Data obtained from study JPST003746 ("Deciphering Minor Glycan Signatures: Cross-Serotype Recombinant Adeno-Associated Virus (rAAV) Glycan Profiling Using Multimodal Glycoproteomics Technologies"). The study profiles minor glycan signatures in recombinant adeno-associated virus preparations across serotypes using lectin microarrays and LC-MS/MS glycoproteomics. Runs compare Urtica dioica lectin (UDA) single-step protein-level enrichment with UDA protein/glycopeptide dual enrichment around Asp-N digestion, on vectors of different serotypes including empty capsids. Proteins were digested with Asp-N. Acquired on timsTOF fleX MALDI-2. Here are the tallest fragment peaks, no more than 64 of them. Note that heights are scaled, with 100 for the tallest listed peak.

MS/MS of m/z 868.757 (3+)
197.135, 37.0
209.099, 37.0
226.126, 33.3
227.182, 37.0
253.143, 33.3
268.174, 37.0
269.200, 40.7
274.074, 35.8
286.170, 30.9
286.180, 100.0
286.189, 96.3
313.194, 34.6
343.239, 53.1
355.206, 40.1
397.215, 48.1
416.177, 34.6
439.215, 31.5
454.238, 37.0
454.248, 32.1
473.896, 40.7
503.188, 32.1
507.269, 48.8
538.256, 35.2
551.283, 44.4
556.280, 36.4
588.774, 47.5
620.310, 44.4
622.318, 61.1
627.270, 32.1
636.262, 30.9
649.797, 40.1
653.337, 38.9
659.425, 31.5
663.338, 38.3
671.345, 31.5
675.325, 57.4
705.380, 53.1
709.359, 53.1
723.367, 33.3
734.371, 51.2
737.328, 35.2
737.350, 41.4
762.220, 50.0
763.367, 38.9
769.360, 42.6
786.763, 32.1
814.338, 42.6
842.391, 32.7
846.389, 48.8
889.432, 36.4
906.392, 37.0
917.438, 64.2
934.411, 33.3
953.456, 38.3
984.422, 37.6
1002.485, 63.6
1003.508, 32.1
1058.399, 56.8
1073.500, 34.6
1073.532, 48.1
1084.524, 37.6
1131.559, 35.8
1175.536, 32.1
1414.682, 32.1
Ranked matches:
1. DPQPIGEPPAAPSGVGSLTM(+15.99)ASGGGAPVA (tentative)
Peaks accounted for: 286.180 [y3], 551.283 [b5], 737.350 [b7], 1002.485 [b10], 1073.532 [b11], 709.359 [a7]